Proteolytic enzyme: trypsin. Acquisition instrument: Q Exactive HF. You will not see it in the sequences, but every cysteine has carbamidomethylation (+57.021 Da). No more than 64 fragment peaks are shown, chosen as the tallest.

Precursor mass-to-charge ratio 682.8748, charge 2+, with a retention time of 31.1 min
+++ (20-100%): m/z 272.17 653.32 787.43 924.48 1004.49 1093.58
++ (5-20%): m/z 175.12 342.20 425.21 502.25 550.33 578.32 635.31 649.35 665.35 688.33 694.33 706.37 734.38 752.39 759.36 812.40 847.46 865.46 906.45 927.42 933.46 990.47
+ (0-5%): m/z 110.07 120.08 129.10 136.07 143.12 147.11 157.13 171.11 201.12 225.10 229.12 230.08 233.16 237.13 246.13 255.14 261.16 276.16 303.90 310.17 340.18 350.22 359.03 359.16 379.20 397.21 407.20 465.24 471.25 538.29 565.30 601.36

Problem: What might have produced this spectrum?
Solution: {"IDLVHSSILDPR": "confident"}

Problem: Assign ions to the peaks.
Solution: H immonium = 110.07 | y1+ = 175.12 | a2+ = 201.12 | int. HS = 225.10 | b2+ = 229.12 | int. VH = 237.13 | y2-NH3+ = 255.14 | y2+ = 272.17 | b3+ = 342.20 | int. LVH = 350.22 | int. HSSI = 425.21 | int. DLVH = 465.24 | b10-H2O++ = 538.29 | a5+ = 550.33 | b5+ = 578.32 | b6+ = 665.35 | b7-H2O+ = 734.38 | b7+ = 752.39 | y7+ = 787.43 | b8-H2O+ = 847.46 | y8+ = 924.48 | b10+ = 1093.58

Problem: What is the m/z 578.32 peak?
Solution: The peak at m/z 578.32 belongs to b5+, i.e. the first 5 residues (IDLVH), charge 1+.

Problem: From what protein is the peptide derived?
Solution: H(+)-exporting diphosphatase (PPAR00522_LOCUS9440, A0A6U0VPJ2, Polytomella parva), residues 570 to 581.

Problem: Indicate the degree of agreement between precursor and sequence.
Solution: From the calculated m/z, 682.8803, an error of -8.0 ppm follows.

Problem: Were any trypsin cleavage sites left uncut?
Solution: Zero.